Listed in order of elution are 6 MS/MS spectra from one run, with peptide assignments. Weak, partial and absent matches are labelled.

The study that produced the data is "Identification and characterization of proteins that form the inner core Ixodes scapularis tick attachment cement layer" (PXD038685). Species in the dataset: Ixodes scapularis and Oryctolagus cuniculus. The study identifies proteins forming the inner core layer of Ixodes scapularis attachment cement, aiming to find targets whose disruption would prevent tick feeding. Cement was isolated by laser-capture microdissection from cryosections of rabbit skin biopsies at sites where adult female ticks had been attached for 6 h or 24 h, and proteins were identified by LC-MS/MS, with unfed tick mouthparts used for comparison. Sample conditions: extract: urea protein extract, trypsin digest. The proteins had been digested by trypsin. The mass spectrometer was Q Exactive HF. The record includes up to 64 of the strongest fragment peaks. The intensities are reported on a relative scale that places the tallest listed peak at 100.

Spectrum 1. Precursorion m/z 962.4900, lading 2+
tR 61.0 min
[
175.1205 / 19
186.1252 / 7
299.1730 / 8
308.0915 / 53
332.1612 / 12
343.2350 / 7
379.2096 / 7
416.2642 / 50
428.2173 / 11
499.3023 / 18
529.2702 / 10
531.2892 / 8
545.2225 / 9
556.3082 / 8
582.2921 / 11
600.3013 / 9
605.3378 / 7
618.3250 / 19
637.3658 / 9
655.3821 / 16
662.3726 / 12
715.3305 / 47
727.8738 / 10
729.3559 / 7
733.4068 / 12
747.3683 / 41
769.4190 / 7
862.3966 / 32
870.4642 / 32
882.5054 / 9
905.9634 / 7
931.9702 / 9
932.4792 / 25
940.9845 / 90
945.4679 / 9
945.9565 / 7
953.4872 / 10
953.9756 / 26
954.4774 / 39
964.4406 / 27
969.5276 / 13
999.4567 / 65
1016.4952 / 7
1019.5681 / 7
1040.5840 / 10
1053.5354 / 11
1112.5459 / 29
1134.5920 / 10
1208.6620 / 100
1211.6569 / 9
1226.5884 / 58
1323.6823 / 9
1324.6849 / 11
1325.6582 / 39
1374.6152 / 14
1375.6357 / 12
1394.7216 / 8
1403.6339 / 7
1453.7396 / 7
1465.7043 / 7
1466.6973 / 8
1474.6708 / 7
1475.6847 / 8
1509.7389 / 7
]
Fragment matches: 175.1205 is y1 +R, 499.3023 is y5, 662.3726 is y6 +Y, 733.4068 is y7 +A, 870.4642 is y8 +H, 969.5276 is y9 +V, 1040.5840 is y10 +A, 556.3082 is y11++ +A, 1208.6620 is y12 +P, 1323.6823 is y13 +D, 1394.7216 is y14 +A, 1509.7389 is y15 +D, 529.2702 is b5, 600.3013 is b6 +A, 715.3305 is b7 +D, 954.4774 is b10 +PAA, 1053.5354 is b11 +V, 582.2921 is b6-H2O, 953.4872 is p-NH3++, 379.2096 is int(AAVH), 1324.6849 is y13 iso1
Match: IGKDDADPAAVHAYGPGLR as its M+1 isotope (90%)
Modified residues: none
Elemental formula: C84H131N25O27
Matched intensity: 33%
Neutral mass: 1922.965 Da (M+1 peak)

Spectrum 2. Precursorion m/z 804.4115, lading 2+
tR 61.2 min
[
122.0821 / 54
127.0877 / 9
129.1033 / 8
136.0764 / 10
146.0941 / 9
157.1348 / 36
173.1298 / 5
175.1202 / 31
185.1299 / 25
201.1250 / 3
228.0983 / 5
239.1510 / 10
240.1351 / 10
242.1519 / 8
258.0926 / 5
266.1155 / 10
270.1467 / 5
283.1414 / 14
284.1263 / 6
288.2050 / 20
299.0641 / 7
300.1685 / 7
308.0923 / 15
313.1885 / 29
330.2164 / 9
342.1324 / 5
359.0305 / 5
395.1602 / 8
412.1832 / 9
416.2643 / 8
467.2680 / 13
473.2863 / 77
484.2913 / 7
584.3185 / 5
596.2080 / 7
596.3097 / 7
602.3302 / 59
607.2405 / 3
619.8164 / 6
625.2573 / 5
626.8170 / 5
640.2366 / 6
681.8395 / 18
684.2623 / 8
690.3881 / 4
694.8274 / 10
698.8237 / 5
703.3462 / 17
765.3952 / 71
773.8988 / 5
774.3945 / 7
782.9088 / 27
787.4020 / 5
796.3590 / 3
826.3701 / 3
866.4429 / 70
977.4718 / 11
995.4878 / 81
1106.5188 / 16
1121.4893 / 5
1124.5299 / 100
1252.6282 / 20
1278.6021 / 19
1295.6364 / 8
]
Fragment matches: 175.1202 is y1 +R, 288.2050 is y2 +I, 416.2643 is y3 +Q, 473.2863 is y4 +G, 602.3302 is y5 +E, 765.3952 is y6 +Y, 866.4429 is y7 +T, 995.4878 is y8 +E, 1124.5299 is y9 +E, 1295.6364 is y10 +K(carb), 185.1299 is b2 +AL, 313.1885 is b3 +Q, 484.2913 is b4 +K(carb), 584.3185 is y5-H2O, 977.4718 is y8-H2O, 1106.5188 is y9-H2O, 1278.6021 is y10-NH3, 703.3462 is y11-H2O++, 467.2680 is b4-NH3, 596.3097 is b5-NH3, 157.1348 is a2, 242.1519 is int(LQ), 300.1685 is int(QK(carb)), 136.0764 is imm Y
Match: ALQK(carb)EETYEGQIR (90%)
Modified residues: carbamylation on K4
Elemental formula: C68H110N20O25
Matched intensity: 67%
Neutral mass: 1606.808 Da

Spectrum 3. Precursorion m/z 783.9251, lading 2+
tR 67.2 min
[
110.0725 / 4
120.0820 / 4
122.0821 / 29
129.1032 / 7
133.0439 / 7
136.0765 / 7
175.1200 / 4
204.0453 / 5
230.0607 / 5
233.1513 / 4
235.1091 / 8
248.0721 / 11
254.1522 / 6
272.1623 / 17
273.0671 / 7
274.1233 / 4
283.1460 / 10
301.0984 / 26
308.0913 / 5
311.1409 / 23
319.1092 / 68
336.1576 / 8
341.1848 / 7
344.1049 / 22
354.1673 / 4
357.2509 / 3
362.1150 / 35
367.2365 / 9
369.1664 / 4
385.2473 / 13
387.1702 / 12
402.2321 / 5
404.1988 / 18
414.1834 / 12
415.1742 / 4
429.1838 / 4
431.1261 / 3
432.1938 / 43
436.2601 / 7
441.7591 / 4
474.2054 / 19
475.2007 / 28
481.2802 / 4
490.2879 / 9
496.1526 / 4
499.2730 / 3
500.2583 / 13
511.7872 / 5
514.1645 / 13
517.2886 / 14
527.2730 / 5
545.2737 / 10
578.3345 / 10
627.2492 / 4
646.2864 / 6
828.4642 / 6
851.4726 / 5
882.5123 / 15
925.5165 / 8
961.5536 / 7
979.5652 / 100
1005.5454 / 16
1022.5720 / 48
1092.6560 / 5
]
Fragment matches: 402.2321 is y4, 828.4642 is y8, 925.5165 is y9 +P, 1022.5720 is y10 +P, 511.7872 is y10++, 248.0721 is b2 +C(cam)S, 319.1092 is b3 +A, 432.1938 is b4 +L, 545.2737 is b5 +L, 129.1032 is y1-H2O, 1005.5454 is y10-NH3, 230.0607 is b2-H2O, 301.0984 is b3-H2O, 414.1834 is b4-H2O, 527.2730 is b5-H2O, 133.0439 is a1, 404.1988 is a4, 254.1522 is int(SAL-H2O), 272.1623 is int(SAL), 385.2473 is int(SALL)
Match: C(cam)SALLPPPGTK(carb)PTGK (35%); something else (65%)
Neutral mass: 1565.836 Da

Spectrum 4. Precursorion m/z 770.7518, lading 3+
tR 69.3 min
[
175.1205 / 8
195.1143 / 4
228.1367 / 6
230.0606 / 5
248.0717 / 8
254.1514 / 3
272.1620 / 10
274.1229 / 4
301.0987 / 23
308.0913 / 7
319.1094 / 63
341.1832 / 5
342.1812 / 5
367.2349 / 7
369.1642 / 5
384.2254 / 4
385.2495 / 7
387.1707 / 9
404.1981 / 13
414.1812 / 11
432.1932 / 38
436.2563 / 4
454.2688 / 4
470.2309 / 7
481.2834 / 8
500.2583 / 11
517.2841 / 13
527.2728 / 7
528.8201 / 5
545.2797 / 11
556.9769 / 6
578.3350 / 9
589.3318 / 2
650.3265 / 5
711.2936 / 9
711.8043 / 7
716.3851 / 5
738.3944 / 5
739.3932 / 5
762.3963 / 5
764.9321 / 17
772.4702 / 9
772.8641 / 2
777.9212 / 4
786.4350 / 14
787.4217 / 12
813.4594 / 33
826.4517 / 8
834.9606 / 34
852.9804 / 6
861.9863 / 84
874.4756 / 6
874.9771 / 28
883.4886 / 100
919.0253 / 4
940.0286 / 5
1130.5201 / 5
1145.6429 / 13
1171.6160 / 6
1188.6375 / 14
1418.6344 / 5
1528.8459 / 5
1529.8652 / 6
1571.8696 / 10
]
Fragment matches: none
Match: unknown
Neutral mass: 2309.234 Da

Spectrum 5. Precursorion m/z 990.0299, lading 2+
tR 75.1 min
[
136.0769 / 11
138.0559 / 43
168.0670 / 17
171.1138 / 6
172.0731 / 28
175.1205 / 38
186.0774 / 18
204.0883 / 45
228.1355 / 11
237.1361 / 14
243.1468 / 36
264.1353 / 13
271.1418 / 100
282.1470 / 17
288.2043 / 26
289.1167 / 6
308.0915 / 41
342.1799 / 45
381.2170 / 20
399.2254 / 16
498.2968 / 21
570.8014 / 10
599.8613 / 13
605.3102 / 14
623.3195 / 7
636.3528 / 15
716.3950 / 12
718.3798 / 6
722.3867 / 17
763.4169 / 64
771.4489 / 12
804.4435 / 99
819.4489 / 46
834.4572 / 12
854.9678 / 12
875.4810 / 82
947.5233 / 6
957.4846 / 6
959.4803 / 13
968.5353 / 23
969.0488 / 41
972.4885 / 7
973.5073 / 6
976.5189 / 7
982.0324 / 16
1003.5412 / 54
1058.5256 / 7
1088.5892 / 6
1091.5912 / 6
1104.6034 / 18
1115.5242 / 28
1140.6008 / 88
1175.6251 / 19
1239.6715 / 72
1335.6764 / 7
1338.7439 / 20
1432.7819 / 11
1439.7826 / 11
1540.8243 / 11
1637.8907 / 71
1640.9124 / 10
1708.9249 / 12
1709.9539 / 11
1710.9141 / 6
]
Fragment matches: 175.1205 is y1 +R, 288.2043 is y2 +L, 636.3528 is y5 +AYN, 804.4435 is y7 +PA, 875.4810 is y8 +A, 1003.5412 is y9 +Q, 1140.6008 is y10 +H, 570.8014 is y10++, 1239.6715 is y11 +V, 1338.7439 is y12 +V, 1439.7826 is y13 +T, 1540.8243 is y14 +T, 1637.8907 is y15 +P, 819.4489 is y15++, 1708.9249 is y16 +A, 854.9678 is y16++, 172.0731 is b2 +(carb)-GA, 271.1418 is b3 +V, 342.1799 is b4 +A, 1175.6251 is b12, 623.3195 is b7-H2O, 722.3867 is b8-H2O, 243.1468 is a3, 171.1138 is int(AV), 228.1355 is int(NL), 237.1361 is int(VH), 399.2254 is int(PTTV), 498.2968 is int(PTTVV), 136.0769 is imm Y
Match: (carb)-GAVAPTTVVHQAPAAYNLR (85%); something else (15%)
Modified residues: carbamylation on the N-terminus
Elemental formula: C87H139N27O26
Matched intensity: 63%
Neutral mass: 1978.045 Da

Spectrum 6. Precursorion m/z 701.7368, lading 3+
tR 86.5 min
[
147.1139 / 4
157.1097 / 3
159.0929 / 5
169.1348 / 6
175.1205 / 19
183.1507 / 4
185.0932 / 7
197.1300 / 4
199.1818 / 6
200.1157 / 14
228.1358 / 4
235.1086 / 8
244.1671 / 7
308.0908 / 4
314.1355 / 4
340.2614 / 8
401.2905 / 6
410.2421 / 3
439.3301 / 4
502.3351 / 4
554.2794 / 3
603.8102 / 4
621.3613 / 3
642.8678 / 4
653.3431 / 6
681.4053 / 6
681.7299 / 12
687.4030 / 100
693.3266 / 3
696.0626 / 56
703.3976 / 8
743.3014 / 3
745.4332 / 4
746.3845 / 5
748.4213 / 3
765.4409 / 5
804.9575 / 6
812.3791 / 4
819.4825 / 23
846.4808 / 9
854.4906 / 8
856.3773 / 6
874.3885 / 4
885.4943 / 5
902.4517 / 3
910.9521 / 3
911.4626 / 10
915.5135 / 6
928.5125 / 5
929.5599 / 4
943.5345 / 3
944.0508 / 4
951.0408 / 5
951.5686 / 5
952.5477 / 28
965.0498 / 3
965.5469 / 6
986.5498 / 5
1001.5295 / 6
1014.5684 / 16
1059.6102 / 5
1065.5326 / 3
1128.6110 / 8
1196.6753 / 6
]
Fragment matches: 175.1205 is y1 +R, 819.4825 is y7, 410.2421 is y7++, 804.9575 is y14++, 854.4906 is y15++ +V, 952.5477 is y17++ +PV, 200.1157 is b1 +(carb)-R, 765.4409 is b7, 928.5125 is b8 +Y, 1128.6110 is b10 +VT, 642.8678 is b11++ +R, 915.5135 is b16++, 965.0498 is b17++ +V, 157.1097 is y1-H2O, 1059.6102 is y9-NH3, 943.5345 is y17-H2O++, 944.0508 is y17-NH3++, 748.4213 is b7-NH3, 696.0626 is p-NH3+++, 965.5469 is b17++ iso1
Match: (carb)-RPVVNVGYVTRPVVSYVR (85%); something else (15%)
Modified residues: carbamylation on the N-terminus
Elemental formula: C95H155N29O25
Matched intensity: 39%
Neutral mass: 2102.189 Da